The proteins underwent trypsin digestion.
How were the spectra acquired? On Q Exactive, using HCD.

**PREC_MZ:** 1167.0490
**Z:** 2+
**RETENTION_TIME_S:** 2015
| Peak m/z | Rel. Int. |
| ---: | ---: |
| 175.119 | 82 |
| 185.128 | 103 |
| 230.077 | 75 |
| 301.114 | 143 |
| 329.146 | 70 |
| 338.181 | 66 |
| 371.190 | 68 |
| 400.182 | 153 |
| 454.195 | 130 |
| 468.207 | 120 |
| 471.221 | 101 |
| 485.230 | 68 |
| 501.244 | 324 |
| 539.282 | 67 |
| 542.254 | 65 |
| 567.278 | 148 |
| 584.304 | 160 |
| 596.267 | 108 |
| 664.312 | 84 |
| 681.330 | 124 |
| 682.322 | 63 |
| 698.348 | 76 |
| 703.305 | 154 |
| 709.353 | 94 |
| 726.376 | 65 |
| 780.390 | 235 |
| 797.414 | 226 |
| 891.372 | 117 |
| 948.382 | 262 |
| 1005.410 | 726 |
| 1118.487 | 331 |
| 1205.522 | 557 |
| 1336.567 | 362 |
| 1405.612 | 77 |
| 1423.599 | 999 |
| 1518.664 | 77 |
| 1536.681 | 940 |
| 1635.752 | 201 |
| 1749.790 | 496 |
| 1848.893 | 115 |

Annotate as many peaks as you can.
175.119 -> y1 | 185.128 -> b2 | 230.077 -> int(DN) | 301.114 -> int(ADN) | 329.146 -> int(DNV) | 338.181 -> y2 | 371.190 -> b4 | 400.182 -> int(ADNV) | 468.207 -> b5-17 | 485.230 -> b5 | 501.244 -> y3 | 567.278 -> b6-17 | 584.304 -> b6 | 698.348 -> b7 | 703.305 -> y5 | 780.390 -> b8-17 | 797.414 -> b8 | 891.372 -> y7 | 948.382 -> y8 | 1005.410 -> y9 | 1118.487 -> y10 | 1205.522 -> y11 | 1336.567 -> y12 | 1423.599 -> y13 | 1518.664 -> y14-18 | 1536.681 -> y14 | 1635.752 -> y15 | 1749.790 -> y16

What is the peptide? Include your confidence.
#1 AIADNVNVLSMSLGGGMSDYYR - 0.99

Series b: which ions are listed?
b2, b4, b5, b6, b7 and b8.

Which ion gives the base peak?
Peak m/z 1423.599 -> y13: the last 13 residues (SMSLGGGMSDYYR), charge 1+.

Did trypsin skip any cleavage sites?
The peptide contains none.

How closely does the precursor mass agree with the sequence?
m/z (calc) = 1167.0487; error = +0.3 ppm.